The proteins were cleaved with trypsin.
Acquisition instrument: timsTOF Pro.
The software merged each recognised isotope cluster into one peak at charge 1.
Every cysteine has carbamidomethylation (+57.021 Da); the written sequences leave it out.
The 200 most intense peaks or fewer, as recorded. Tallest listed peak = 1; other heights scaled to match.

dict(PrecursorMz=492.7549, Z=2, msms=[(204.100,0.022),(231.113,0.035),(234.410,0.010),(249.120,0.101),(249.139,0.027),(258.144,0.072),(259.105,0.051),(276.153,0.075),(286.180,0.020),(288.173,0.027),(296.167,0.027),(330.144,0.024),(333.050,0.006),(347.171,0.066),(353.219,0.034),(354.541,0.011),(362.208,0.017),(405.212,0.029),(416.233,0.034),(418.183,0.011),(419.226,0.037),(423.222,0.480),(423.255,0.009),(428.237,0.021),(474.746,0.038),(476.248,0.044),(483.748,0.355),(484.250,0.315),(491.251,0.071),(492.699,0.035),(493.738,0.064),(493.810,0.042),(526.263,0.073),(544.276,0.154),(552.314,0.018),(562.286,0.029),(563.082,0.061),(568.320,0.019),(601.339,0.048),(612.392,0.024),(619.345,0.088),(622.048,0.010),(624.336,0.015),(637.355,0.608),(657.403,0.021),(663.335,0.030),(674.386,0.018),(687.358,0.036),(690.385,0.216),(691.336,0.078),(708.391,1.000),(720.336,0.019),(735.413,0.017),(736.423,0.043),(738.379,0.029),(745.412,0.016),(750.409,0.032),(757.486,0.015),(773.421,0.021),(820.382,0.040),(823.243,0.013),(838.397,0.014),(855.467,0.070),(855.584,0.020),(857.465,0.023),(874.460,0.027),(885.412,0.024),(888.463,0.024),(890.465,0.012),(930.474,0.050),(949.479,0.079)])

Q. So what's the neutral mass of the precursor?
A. The value is 983.495 Da, the product of (m/z − 1.00728) and 2.

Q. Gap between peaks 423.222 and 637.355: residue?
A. The two peaks differ by 214.133; this matches lysine (K) with hydroxyisobutyrylation, residue mass 214.132.

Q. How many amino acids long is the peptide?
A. The peptide is 7 residues long.

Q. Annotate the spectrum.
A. y2 +EK at 276.153; y3 +F at 423.222; y4 +K[hydroxyisobutyryl] at 637.355; y5 +A at 708.391; y6 +F at 855.467; y6^2 at 428.237; b4 at 562.286; b6 +FE at 838.397; y2-H2O at 258.144; y3-H2O at 405.212; y4-H2O at 619.345; y5-H2O at 690.385; y6-H2O^2 at 419.226; b2-H2O at 259.105; b3-H2O at 330.144; b4-H2O at 544.276; b5-H2O at 691.336; b6-H2O at 820.382; a2 at 249.120; precursor-H2O^2 at 483.748; int(K[hydroxyisobutyryl]F) at 362.208; int(K[hydroxyisobutyryl]FE) at 491.251; precursor-H2O^2 13C at 484.250

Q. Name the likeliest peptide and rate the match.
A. EFAK[hydroxyisobutyryl]FEK
Probability: 90%
Not ruled out: none in contention

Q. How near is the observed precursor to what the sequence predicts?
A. -1.2 ppm, based on a calculated m/z of 492.7555.